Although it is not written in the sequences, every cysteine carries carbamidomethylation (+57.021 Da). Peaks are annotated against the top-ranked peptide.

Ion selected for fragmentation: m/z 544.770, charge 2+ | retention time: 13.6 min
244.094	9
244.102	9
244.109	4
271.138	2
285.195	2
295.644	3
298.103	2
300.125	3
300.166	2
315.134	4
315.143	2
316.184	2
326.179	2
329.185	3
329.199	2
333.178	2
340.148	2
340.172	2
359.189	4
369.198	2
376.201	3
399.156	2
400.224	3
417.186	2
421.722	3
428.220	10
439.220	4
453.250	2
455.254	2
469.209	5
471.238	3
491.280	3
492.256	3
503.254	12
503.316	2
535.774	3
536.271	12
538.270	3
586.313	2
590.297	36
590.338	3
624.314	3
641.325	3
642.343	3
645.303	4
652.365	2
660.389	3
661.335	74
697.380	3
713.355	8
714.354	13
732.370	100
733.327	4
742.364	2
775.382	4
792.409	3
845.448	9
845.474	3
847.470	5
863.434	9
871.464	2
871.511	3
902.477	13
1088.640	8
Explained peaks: b3 at 244.094 | y5++ at 295.644 | a5 at 400.224 | b5 at 428.220 | y4 at 503.254 | p-H2O++ at 535.774 | p-NH3++ at 536.271 | y5 at 590.297 | y6 at 661.335 | b8 at 714.354 | y7 at 732.370 | y8 at 845.448 | y9 at 902.477
Putative peptide: DAGLAASQAER
Probability: 99%
Runners-up: nothing close
Modified residues: none | Matched intensity: 64% | Backbone bonds with an ion: 7 of 10 | Neutral mass: 1087.525 Da | Order not fixed by the main ion series: D1-A2, A9-R11

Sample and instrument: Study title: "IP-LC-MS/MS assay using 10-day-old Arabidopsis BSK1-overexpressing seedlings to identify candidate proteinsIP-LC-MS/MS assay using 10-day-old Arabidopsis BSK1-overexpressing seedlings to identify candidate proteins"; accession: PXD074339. Sample: Arabidopsis thaliana. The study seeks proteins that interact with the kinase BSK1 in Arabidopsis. Sample details: material: seedlings; time: 10 days; extract: anti-GFP immunoprecipitation. Cleaved with trypsin. Acquisition details: instrument timsTOF Pro, fragmentation CID.